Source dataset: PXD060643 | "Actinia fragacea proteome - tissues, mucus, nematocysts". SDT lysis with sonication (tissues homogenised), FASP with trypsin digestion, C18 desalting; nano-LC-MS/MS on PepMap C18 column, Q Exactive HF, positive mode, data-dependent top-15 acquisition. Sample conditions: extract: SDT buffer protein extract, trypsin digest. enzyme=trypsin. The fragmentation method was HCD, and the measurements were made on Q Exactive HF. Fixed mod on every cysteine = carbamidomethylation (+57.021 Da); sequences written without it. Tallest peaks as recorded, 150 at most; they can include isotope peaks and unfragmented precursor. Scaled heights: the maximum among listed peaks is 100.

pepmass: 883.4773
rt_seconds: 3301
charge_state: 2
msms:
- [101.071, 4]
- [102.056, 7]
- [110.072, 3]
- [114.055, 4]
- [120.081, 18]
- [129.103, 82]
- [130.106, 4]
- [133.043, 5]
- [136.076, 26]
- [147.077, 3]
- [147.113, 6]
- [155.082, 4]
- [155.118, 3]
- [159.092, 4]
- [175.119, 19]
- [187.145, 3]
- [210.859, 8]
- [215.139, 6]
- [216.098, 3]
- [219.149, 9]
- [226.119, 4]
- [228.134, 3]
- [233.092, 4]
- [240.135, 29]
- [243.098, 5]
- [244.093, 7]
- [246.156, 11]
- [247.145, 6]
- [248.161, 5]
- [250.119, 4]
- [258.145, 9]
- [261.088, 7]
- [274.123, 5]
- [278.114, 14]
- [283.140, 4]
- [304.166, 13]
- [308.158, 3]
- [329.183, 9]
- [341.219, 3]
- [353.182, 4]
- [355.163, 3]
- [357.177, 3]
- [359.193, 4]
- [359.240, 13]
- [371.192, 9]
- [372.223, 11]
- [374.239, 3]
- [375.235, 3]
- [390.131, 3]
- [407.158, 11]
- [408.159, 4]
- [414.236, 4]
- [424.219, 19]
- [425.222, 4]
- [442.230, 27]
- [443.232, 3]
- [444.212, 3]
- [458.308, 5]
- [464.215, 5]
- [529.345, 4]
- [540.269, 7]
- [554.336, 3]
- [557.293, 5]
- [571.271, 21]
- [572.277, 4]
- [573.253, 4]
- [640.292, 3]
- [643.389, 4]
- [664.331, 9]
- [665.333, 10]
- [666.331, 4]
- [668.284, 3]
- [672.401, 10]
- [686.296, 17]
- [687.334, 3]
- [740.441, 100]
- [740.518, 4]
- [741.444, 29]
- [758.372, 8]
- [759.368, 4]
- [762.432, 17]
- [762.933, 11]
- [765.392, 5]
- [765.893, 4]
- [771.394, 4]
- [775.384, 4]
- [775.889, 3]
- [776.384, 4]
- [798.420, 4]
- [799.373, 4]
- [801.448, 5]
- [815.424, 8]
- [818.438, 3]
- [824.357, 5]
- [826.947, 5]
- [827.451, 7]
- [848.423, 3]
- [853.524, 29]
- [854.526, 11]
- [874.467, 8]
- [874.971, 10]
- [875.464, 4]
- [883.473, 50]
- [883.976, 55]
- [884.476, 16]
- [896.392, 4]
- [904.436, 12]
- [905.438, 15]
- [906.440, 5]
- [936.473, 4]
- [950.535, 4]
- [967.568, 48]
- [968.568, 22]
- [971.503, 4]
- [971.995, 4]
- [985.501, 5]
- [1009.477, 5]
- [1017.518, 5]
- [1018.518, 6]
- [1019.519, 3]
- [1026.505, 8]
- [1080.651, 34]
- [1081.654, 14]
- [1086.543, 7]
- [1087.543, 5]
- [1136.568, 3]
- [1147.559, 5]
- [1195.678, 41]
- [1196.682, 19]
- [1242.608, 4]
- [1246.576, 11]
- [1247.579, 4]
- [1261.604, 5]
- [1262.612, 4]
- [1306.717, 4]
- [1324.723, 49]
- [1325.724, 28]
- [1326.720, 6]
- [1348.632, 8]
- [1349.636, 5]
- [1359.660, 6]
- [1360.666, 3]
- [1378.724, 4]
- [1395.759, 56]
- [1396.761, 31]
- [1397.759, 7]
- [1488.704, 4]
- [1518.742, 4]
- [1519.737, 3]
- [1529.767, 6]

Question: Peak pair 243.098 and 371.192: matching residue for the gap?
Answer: The two peaks differ by 128.094; this matches lysine (K), residue mass 128.095.

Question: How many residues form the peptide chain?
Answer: It contains 16 residues.

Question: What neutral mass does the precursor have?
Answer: Applying (m/z − 1.00728) × 2 yields 1764.940 Da.

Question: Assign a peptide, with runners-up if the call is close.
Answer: (+42.01)-AEKAEDLNLPNAVIAR [0.99]

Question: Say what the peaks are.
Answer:
175.119: y1 +R
246.156: y2 +A
359.240: y3 +I
458.308: y4 +V
529.345: y5 +A
643.389: y6 +N
740.441: y7 +P
853.524: y8 +L
967.568: y9 +N
1080.651: y10 +L
1195.678: y11 +D
1324.723: y12 +E
1395.759: y13 +A
762.432: y14^2 +K
826.947: y15^2 +E
114.055: b1 +(+42.01)-A
243.098: b2 +E
371.192: b3 +K
442.230: b4 +A
571.271: b5 +E
686.296: b6 +D
1026.505: b9 +LNL
950.535: y9-17
1306.717: y12-18
1378.724: y13-17
818.438: y15-17^2
353.182: b3-18
424.219: b4-18
668.284: b6-18
896.392: b8-17
1009.477: b9-17
414.236: a4
874.467: precursor-18^2
883.473: precursor^2
228.134: int. LN
240.135: int. EK-18
258.145: int. EK
283.140: int. PNA
329.183: int. EKA
341.219: int. LNL
444.212: int. KAED
102.056: immonium E
425.222: b4-18 isotope
443.232: b4 isotope
572.277: b5 isotope
741.444: y7 isotope
762.933: y14^2 isotope
827.451: y15^2 isotope
854.526: y8 isotope
874.971: precursor-18^2 isotope
883.976: precursor^2 isotope
884.476: precursor^2 2nd isotope
968.568: y9 isotope
1081.654: y10 isotope
1196.682: y11 isotope
1325.724: y12 isotope
1326.720: y12 2nd isotope
1396.761: y13 isotope
1397.759: y13 2nd isotope

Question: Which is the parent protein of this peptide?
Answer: DNA polymerase epsilon subunit 3 (LOC116304953, A0A6P8IX46, Actinia tenebrosa), residues 2 to 17.